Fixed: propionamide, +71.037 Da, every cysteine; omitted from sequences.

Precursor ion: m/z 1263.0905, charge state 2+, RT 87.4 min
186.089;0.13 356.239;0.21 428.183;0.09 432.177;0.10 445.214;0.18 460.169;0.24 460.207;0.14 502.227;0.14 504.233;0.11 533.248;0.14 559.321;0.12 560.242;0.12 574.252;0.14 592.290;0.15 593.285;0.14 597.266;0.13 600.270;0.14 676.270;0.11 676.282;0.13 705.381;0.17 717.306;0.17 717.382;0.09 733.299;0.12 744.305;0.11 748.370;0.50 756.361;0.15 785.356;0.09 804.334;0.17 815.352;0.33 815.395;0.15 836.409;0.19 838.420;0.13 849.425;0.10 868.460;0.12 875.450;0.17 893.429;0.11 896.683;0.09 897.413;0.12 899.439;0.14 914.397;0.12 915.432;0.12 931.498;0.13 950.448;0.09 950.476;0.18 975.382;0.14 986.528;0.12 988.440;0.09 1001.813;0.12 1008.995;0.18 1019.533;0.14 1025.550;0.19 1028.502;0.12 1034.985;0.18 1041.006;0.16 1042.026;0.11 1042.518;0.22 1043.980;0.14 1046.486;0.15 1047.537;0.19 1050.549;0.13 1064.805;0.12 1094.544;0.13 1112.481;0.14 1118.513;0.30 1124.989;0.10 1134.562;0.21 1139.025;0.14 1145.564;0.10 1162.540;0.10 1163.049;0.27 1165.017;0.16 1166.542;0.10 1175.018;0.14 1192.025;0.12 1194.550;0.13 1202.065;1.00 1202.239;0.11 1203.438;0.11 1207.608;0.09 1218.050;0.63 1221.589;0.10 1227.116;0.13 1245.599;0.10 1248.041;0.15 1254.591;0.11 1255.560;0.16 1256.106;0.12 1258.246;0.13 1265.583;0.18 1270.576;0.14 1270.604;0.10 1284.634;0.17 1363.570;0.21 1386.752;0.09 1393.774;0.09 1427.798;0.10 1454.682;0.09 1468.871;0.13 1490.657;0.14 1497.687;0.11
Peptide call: EMLAGCGAGTCQVIVTTPMEMLK
Estimated confidence: 90%
Could also be: none close
Modified residues: only the fixed ones
Formula: C105H181N27O34S5
Matched intensity: 13%
Bond coverage: 9 of 22
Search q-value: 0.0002
Protein match: Mitochondrial glutamate carrier 1 (SLC25A22, Q9H936)
Location: 106-128
Taxon: Homo sapiens
Observed mass: 2524.166 Da
Peak labels:
mz,ion
748.37,y6
849.43,y7
950.48,y8
1041.01,y19 2+
445.21,b4
502.23,b5
676.28,b6
733.30,b7
804.33,b8
1363.57,b13
1254.59,precursor-NH3 2+
Another precursor seems to contribute: AEGSDVANAVLDGADCIM[Oxidation]LSGETAK/2 at m/z 1262.58, with b5 460.17, y6 592.29, y7 705.38, b9 815.35

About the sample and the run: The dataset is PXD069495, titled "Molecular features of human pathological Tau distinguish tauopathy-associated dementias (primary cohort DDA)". Source organism: Homo sapiens. The sample: material: cerebral cortex; clinical group: chronic traumatic encephalopathy; extract: sarkosyl-insoluble fraction. enzyme=trypsin. Instrument: timsTOF Pro.